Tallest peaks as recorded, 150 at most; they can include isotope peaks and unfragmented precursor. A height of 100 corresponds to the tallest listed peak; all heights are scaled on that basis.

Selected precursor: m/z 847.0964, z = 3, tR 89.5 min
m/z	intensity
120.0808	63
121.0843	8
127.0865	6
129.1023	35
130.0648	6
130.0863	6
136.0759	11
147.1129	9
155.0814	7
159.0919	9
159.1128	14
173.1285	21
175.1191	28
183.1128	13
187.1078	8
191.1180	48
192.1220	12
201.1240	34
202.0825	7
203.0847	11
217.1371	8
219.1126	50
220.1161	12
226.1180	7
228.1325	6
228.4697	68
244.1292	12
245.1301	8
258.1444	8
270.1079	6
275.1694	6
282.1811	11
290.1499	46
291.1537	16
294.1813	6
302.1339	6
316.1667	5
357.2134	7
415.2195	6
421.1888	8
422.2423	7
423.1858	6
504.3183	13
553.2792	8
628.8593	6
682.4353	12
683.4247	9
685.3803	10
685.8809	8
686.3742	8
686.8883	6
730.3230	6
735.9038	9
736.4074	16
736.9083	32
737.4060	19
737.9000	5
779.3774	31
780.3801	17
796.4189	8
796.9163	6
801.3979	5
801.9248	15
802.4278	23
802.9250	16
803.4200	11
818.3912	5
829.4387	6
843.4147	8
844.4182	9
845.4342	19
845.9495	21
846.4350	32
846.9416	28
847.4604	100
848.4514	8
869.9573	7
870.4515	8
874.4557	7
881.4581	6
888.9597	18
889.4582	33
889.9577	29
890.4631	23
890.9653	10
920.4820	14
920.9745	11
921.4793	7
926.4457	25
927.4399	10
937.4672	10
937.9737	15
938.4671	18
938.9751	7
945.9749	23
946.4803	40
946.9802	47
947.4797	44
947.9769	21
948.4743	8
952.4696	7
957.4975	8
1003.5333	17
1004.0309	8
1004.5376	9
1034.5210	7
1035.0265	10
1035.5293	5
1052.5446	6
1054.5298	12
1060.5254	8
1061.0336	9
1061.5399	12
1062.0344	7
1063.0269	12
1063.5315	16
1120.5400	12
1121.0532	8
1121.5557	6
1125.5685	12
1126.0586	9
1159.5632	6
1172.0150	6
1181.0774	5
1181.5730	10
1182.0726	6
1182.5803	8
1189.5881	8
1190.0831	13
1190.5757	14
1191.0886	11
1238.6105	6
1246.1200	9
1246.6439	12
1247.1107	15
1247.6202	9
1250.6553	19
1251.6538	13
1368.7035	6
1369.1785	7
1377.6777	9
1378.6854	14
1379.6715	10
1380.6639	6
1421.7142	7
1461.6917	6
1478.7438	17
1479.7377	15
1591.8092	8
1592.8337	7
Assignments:
120.0808	imm. F
121.0843	imm. F 13C
129.1023	y1-H2O
130.0863	y1-NH3
147.1129	y1
173.1285	a2
183.1128	b2-H2O
201.1240	b2
228.1325	int. LGG
258.1444	y2-NH3
270.1079	int. DGP
275.1694	y2
282.1811	b3-H2O
302.1339	int. SVD
415.2195	b4
422.2423	y3
553.2792	y4
779.3774	y6
780.3801	y6 13C
796.4189	y14²⁺
796.9163	y14²⁺ 13C
869.9573	y15²⁺
870.4515	y15²⁺ 13C
920.4820	y16²⁺
926.4457	y7
1034.5210	y18²⁺
1035.0265	y18²⁺ 13C
1035.5293	y18²⁺ 13C2
1054.5298	y8
1063.0269	y19²⁺
1063.5315	y19²⁺ 13C
1120.5400	y20²⁺
1250.6553	y10
1251.6538	y10 13C
1421.7142	y12
1461.6917	y13-NH3
1478.7438	y13
1479.7377	y13 13C
1591.8092	y14
Candidate: LSVDGPMTFLGGNPVKFPEMFQK
Estimated probability: 99%
Elemental formula: C117H179N27O32S2
Monoisotopic mass: 2538.2651 Da
Precursor mass error: +0.9 ppm
Share of listed intensity explained: 25%
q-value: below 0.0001
Source protein: Sal-like protein 1 (SALL1, Q9NSC2)
Protein positions: 1197-1219
Species: Homo sapiens
Neutral mass: 2538.267 Da
Order taken from the database: L1-S2, P6-M7, G12-N13, P14-V15, P18-E19

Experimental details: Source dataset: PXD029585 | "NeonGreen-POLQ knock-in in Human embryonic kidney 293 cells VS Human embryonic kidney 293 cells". Source organism: Homo sapiens. Recorded for this sample: strain: HEK-293T; material: nuclear extract; extract: mNeonGreen-Trap immunoprecipitation. Cleavage enzyme: trypsin. The measurements used Orbitrap Exploris 480 as the mass spectrometer and HCD for fragmentation.